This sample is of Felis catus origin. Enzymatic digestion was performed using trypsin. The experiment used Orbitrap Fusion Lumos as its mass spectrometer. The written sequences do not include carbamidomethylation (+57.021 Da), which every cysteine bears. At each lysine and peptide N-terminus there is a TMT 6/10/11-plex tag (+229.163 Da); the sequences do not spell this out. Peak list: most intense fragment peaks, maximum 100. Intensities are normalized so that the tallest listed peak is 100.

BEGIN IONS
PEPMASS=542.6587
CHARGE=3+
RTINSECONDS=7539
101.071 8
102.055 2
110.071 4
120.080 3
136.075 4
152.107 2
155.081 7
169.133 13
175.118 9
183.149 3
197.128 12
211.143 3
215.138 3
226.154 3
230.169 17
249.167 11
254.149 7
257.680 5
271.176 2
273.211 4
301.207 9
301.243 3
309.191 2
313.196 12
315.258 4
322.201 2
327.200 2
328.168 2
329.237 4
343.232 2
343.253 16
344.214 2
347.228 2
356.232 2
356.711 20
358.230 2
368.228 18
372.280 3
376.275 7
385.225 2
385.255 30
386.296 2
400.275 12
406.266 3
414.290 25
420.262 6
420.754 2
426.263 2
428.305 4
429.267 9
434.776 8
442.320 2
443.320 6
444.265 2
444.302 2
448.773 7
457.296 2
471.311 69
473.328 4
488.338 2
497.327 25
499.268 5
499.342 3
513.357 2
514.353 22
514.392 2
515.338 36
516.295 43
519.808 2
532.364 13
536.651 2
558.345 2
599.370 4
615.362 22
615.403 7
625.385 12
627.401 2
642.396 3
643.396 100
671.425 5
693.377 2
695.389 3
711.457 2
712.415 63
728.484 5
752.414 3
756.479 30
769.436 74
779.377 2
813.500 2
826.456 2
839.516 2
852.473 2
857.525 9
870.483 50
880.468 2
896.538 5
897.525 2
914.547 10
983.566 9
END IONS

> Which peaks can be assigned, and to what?
643.40 b4
769.44 y7
712.42 y6
870.48 y8
516.30 y4
515.34 b3
756.48 b5
385.26 y3
497.33 b3-H2O
414.29 b2
615.36 y5
356.71 y6++
368.23 y3-NH3
230.17 tag ion
343.25 b1
169.13 internal PV-CO
625.39 b4-H2O
197.13 internal PV
914.55 b7
857.53 b6
175.12 y1
983.57 y9
101.07 Q immonium
155.08 internal GP
254.15 internal GPV
615.40 a4
728.48 a5
499.27 y4-NH3
896.54 b7-H2O
315.26 a1
211.14 internal PI
215.14 internal LT
183.15 internal PI-CO
695.39 y6-NH3
752.41 y7-NH3
839.52 b6-H2O
852.47 y8-H2O
385.23 y7++
386.30 a2
271.18 y2-NH3
897.53 b7-NH3
536.65 p-H2O+++
328.17 internal PVM

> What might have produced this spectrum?
LATQLTGPVMPIR (0.99)

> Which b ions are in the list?
b1, b2, b3, b4, b5, b6 and b7.

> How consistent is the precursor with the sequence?
That is an error of +0.3 ppm, since the calculated m/z is 542.6585.

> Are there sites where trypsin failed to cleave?
No, none.

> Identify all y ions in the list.
y1, y3, y4, y5, y6, y7, y8 and y9.